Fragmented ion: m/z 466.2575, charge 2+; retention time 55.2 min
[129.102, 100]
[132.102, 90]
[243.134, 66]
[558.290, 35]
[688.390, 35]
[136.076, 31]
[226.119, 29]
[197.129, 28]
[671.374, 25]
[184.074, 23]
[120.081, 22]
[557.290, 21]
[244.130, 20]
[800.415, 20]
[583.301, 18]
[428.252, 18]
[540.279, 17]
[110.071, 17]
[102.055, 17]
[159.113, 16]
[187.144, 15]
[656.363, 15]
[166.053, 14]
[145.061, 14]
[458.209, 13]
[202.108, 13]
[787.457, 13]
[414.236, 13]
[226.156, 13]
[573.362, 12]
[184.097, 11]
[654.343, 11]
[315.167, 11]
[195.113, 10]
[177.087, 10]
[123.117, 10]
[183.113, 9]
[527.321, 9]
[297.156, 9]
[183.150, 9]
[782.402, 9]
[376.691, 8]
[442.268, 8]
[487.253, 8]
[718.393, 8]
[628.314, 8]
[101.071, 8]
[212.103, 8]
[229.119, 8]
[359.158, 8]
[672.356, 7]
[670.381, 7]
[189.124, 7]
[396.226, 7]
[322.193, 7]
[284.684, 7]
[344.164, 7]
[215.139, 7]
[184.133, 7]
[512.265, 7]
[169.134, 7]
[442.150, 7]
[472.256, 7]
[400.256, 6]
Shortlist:
* GSVDKALEL (confidence 0.99)
Calculated monoisotopic mass: 930.5022 Da | Share of listed intensity explained: 46% | Precursor neutral mass: 930.500 Da | Order not shown by the fragments: G1-S2
Peak identities: 132.102: y1 +L, 573.362: y5, 688.390: y6 +D, 787.457: y7 +V, 145.061: b2 +GS, 244.130: b3 +V, 359.158: b4 +D, 487.253: b5 +K, 558.290: b6 +A, 671.374: b7 +L, 800.415: b8 +E, 243.134: y2-18, 670.381: y6-18, 226.119: b3-18, 540.279: b6-18, 654.343: b7-17, 782.402: b8-18, 315.167: DKA internal, 414.236: VDKA internal, 428.252: DKAL internal, 442.268: KALE internal, 102.055: Imm-E

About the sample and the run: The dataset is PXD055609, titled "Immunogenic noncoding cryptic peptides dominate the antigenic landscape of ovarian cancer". The biological material was derived from Homo sapiens. Sample details: clinical group: metastatic ovarian cancer; extract: HLA class I immunopeptidome. No protease step here; the peptides were measured undigested. The instrument was Orbitrap Eclipse, and the fragmentation method was HCD.